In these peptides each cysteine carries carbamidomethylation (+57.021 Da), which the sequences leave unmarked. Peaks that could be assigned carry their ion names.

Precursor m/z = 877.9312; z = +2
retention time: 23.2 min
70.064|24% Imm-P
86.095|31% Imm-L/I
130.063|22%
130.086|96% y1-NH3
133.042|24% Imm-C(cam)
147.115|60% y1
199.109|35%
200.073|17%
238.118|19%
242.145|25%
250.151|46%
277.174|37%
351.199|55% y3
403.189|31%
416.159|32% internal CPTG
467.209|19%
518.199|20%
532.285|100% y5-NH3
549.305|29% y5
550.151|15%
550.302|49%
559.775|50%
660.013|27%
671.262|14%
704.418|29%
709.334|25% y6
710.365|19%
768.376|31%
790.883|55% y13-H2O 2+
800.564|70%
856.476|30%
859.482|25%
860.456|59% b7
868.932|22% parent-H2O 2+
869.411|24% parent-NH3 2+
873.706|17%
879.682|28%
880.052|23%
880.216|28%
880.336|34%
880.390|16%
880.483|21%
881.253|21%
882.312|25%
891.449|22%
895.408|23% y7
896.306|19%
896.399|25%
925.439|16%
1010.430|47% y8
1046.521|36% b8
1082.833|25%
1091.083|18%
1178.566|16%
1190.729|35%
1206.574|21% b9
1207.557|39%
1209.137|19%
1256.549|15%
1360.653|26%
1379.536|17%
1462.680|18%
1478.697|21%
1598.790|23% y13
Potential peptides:
1) RTIQFVDWCPTGFK, 99%
Formula: C81H119N21O21S
Matched intensity: 40%
Bond coverage: 7 of 13
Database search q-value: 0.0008
Observed mass: 1753.848 Da

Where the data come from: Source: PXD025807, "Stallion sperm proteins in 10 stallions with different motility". The sample originates from Equus caballus. Experimental condition: material: spermatozoa; method: reversed-phase UHPLC, positive ESI, Q-TOF, auto MS/MS, label-free. The digesting enzyme was trypsin. Note that fragmentation was by CID.